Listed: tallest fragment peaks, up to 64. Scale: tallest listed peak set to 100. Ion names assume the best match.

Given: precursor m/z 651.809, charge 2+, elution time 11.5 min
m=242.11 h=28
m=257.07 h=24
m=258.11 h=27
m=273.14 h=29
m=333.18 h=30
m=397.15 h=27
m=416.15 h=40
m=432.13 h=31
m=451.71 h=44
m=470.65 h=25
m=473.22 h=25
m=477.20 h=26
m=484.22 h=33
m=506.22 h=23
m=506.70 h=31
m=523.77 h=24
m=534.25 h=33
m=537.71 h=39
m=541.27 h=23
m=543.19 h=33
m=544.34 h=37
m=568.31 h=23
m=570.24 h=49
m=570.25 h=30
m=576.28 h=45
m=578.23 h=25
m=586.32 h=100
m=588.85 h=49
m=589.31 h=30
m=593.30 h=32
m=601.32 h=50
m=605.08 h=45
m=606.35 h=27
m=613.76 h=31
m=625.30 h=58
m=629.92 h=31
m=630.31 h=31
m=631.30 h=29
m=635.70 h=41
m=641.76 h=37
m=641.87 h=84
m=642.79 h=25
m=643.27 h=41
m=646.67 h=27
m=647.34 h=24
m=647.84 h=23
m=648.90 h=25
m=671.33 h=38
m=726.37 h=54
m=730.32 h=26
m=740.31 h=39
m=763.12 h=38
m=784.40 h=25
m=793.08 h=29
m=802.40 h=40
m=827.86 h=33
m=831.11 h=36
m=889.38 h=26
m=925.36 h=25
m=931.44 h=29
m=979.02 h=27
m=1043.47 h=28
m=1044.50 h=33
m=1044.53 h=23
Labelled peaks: y_3 +AKD 333.18 | y_6 +PGV 586.32 | y_8 +SE 802.40 | y_9 +E 931.44 | y_10 +L 1044.53 | y_6-H2O 568.31 | y_8-H2O 784.40 | b_5-H2O 570.24 | b_11-H2O++ 576.28 | parent-H2O++ 642.79
Top hit: EELESEPGVAKD [probable]
Calculated mass: 1301.5987 Da | Share of listed intensity explained: 18% | Bond coverage: 5 of 11 | Measured neutral mass: 1301.603 Da | Order not shown by the fragments: S5-E6, P7-V9, A10-D12

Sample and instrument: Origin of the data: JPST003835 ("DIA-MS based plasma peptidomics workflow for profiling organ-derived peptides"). In terms of species, the sample is from Mus musculus. Protease digestion: not performed. Acquisition was done on timsTOF HT.